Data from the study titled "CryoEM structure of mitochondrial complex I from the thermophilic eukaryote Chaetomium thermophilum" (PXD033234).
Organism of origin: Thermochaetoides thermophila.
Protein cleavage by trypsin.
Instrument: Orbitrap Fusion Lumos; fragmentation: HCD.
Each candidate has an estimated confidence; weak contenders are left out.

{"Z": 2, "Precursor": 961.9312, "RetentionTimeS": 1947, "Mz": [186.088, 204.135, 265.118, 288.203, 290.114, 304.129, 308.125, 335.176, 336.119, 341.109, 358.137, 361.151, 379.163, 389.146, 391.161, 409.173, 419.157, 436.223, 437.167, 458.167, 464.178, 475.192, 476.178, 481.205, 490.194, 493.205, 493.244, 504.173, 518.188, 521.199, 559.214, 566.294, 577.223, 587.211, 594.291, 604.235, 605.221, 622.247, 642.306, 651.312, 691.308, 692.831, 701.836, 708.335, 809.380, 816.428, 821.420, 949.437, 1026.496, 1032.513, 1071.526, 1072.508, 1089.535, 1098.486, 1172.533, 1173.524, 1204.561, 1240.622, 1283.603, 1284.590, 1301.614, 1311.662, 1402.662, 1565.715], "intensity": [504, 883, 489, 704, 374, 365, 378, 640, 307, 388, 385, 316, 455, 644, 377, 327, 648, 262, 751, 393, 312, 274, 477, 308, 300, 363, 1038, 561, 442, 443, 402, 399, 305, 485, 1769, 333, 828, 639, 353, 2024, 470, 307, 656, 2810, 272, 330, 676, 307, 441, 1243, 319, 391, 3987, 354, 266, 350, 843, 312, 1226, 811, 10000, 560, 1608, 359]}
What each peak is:
- 204.135: y2
- 335.176: y3
- 436.223: y4
- 493.244: y5
- 594.291: y6
- 708.335: y7
- 821.420: y8
- 1032.513: y10
- 1089.535: y11
- 1204.561: y12
- 1301.614: y13
- 651.312: y13^2
- 1402.662: y14
- 701.836: y14^2
- 1565.715: y15
- 186.088: b2
- 358.137: b4
- 521.199: b5
- 622.247: b6
- 691.308: y7-NH3
- 1071.526: y11-H2O
- 1072.508: y11-NH3
- 1283.603: y13-H2O
- 1284.590: y13-NH3
- 642.306: y13-H2O^2
- 692.831: y14-H2O^2
- 341.109: b4-NH3
- 504.173: b5-NH3
- 604.235: b6-H2O
- 605.221: b6-NH3
- 493.205: a5
- 265.118: int YT
- 336.119: int N[+0.9840]GY
- 437.167: int N[+0.9840]GYT
- 481.205: int PDGPN
Top candidate: NAN[+0.9840]GYTPDGPNINTGTMGK, fairly confident
Mods: deamidation on N3
Chemical formula: C79H123N23O31S
Matched intensity: 77%
Bonds covered: 14 of 18
From protein: Uncharacterized protein (CTHT_0055120, G0SBX3)
Organism: Chaetomium thermophilum
Measured neutral mass: 1921.848 Da